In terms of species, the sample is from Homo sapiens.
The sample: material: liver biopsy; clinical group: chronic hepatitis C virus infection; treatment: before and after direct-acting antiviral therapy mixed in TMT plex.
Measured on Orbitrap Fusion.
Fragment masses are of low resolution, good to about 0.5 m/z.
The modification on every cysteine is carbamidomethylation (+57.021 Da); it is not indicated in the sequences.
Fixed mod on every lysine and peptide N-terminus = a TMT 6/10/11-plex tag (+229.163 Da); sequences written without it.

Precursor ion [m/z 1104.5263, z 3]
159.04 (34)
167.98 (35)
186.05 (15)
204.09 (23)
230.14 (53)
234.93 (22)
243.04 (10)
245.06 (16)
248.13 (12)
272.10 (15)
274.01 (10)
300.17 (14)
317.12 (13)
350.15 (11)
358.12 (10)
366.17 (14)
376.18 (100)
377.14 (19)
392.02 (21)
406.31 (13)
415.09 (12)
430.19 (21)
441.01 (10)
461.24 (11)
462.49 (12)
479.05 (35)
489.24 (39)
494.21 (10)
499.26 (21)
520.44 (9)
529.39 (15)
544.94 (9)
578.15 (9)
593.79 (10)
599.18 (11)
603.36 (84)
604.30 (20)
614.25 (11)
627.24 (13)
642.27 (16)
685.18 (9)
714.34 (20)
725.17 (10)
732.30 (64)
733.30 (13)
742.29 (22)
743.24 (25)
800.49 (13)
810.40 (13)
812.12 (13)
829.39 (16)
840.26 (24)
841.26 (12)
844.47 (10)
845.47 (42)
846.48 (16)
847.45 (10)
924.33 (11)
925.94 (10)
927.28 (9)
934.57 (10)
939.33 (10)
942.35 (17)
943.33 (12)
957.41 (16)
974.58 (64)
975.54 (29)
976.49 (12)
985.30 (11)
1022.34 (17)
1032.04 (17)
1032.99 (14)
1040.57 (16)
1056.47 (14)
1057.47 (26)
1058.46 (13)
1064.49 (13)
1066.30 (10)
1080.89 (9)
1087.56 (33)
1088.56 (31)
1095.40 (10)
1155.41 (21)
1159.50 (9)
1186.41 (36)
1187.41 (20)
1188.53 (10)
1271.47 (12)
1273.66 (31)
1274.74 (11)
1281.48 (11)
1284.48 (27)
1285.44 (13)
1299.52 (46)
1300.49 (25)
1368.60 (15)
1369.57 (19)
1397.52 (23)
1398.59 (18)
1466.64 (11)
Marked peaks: 376.18 = y1 +K, 489.24 = y2 +I, 603.36 = y3 +N, 732.30 = y4 +E, 845.47 = y5 +L, 974.58 = y6 +E, 1087.56 = y7 +I, 1273.66 = y8 +W, 317.12 = b1 +S, 430.19 = b2 +I, 725.17 = b4 +S[+79.9663]Q, 840.26 = b5 +D, 927.28 = b6 +S, 1155.41 = b8 +LD, 1284.48 = b9 +E, 1397.52 = b10 +L, 743.24 = b11^2+ +S, 714.34 = y4-H2O, 957.41 = y6-NH3, 499.26 = b3-H3PO4, 627.24 = b4-H3PO4, 742.29 = b5-H3PO4, 829.39 = b6-H3PO4, 942.35 = b7-H3PO4, 1022.34 = b7-H2O, 1057.47 = b8-H3PO4, 1186.41 = b9-H3PO4, 1299.52 = b10-H3PO4, 1281.48 = b19-H2O^2+, 1369.57 = a10, 159.04 = imm(W), 377.14 = y1 M+1, 604.30 = y3 M+1, 733.30 = y4 M+1, 841.26 = b5 M+1, 846.48 = y5 M+1, 943.33 = b7-H3PO4 M+1, 975.54 = y6 M+1, 1058.46 = b8-H3PO4 M+1, 1187.41 = b9-H3PO4 M+1, 1274.74 = y8 M+1, 1285.44 = b9 M+1, 1300.49 = b10-H3PO4 M+1, 1398.59 = b10 M+1
Proposed peptide: SIS[+79.9663]QDSLDELSM[+15.9949]EDYWIELENIK, probability 99%
Modified residues: phosphorylation on S3 and oxidation on M12
Share of listed intensity explained: 59%
Backbone bonds with an ion: 17 of 22
Protein match: Rho GTPase-activating protein 18 (ARHGAP18, Q8N392)
Protein's organism: Homo sapiens
Measured neutral mass: 3310.557 Da